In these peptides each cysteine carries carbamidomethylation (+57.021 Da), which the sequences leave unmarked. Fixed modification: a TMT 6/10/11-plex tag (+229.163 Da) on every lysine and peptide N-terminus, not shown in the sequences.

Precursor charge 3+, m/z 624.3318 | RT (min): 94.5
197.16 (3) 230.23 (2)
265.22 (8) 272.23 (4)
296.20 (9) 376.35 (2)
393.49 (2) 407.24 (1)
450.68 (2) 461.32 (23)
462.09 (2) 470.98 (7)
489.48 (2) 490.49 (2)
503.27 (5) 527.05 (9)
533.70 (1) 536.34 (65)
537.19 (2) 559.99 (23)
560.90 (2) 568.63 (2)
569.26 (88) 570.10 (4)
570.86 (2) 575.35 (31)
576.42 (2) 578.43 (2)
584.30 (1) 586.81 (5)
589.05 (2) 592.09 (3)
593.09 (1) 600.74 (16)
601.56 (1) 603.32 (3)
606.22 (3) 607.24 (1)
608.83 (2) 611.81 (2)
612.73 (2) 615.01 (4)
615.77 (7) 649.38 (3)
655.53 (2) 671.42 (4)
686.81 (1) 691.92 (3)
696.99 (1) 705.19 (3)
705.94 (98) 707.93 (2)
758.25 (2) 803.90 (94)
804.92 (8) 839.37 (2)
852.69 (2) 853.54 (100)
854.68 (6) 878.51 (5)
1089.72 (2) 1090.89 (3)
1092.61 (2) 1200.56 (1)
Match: QYGAHNYHPLPVVF - almost certain
Monoisotopic mass: 1869.9729 Da
Precursor mass error: +0.4 ppm
Share of listed intensity explained: 71%
Bond coverage: 5 of 13
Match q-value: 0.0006
From protein: Ornithine aminotransferase (PAPYR_2291, A0ABQ8URU6)
Position in protein: 30-43
Taxon: Paratrimastix pyriformis
Observed mass: 1869.974 Da
Stretches of unproven order: Q1-A4, H5-H8, P9-L10, P11-V12
Peak assignments: 265.22 = y2, 461.32 = y4, 536.34 = b12+++, 569.26 = b13+++, 600.74 = b8++, 611.81 = y10++, 671.42 = y6, 705.94 = b10++, 803.90 = b12++, 853.54 = b13++

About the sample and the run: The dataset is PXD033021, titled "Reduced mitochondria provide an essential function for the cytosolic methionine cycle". Origin (species): Paratrimastix pyriformis. The sample: material: cells; tmt channels: differential centrifugation subcellular fractions (LOPIT). The proteins were cleaved with trypsin. Acquired on Orbitrap Fusion with CID. Fragment masses are of low resolution, good to about 0.5 m/z.